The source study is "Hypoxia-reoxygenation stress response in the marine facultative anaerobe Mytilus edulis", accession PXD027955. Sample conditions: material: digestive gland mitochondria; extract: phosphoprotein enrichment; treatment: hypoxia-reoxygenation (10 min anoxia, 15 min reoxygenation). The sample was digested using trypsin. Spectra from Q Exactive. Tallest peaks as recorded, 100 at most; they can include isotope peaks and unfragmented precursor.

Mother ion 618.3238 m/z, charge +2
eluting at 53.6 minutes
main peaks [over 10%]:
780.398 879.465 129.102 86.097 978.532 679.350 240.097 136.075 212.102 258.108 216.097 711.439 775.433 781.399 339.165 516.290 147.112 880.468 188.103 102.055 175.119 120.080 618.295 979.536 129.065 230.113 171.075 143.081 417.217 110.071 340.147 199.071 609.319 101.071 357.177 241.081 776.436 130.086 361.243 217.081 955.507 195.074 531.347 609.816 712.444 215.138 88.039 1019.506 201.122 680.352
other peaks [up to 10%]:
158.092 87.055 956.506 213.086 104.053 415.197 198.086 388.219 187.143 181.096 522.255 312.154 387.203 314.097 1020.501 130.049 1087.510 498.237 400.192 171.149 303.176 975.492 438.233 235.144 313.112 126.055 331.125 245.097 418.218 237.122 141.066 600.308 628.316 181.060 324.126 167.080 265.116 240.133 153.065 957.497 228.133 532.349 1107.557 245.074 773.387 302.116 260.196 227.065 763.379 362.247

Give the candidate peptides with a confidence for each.
QEVVTYVNAGR (99%)

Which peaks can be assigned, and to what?
87.055 = immonium N; 101.071 = a1; 102.055 = immonium E; 129.065 = int AG; 136.075 = immonium Y; 158.092 = y1-NH3; 175.119 = y1; 201.122 = int VT; 230.113 = a2; 237.122 = int TY-CO; 240.097 = b2-H2O; 241.081 = b2-NH3; 258.108 = b2; 265.116 = int TY; 303.176 = y3; 339.165 = b3-H2O; 340.147 = b3-NH3; 357.177 = b3; 400.192 = y4-NH3; 417.217 = y4; 418.218 = y4 iso1; 438.233 = b4-H2O; 516.290 = y5; 609.319 = precursor-H2O++; 609.816 = precursor-H2O++ iso1; 679.350 = y6; 680.352 = y6 iso1; 763.379 = y7-NH3; 780.398 = y7; 781.399 = y7 iso1; 879.465 = y8; 880.468 = y8 iso1; 978.532 = y9; 979.536 = y9 iso1

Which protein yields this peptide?
Integrin alpha third immunoglobulin-like domain-containing protein (MEDL_67670, A0A8S3VMP7), residues 846 to 856.

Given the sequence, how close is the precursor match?
The calculated value is m/z 618.3226, and the resulting error is +2.0 ppm.

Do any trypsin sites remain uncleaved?
None.